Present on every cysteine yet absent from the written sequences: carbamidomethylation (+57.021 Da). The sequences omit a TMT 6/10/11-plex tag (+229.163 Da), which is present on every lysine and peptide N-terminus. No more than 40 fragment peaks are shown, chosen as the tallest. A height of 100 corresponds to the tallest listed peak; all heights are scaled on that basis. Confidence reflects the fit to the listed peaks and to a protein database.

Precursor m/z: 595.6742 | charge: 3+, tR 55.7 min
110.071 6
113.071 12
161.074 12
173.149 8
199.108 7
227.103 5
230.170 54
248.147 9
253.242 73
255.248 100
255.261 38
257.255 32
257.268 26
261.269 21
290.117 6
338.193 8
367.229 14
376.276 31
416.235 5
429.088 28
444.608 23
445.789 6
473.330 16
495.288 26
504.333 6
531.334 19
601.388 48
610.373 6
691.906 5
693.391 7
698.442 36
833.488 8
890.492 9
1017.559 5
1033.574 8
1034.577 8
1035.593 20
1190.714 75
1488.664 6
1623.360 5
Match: HQPTPAPEPPQK
Confidence in the match: 0.99
Could also be: n/a
Chemical formula: C75[13C]8H131N19[15N]2O22
Calculated monoisotopic mass: 1783.9987 Da
Precursor mass error: +1.2 ppm
Share of listed intensity explained: 29%
Protein match: Death-associated protein (A0A3Q2CCU6)
Position in protein: 30-41
Protein's organism: Cyprinodon variegatus
Measured neutral mass: 1784.001 Da
Residues the ladder does not order: P3-T4, P5-E8
Peak labels: 376.28 y1+ +K, 504.33 y2+ +Q, 601.39 y3+ +P, 698.44 y4+ +P, 367.23 b1+ +H, 495.29 b2+ +Q, 248.15 b2++, 693.39 b4+ +PT, 338.19 b4-H2O++, 110.07 imm. H, 230.17 intact tag

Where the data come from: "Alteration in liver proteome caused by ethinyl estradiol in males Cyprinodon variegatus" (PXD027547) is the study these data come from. In terms of species, the sample is from Cyprinodon variegatus. Experimental condition: run type: fraction series; material: liver; sex: male; TMT mix: 5 ethinyl estradiol 100 ng/L pools and 5 solvent control (DMSO) pools; time: 7 days exposure. Proteolytic enzyme: trypsin. Instrument for these spectra: LTQ Orbitrap Elite.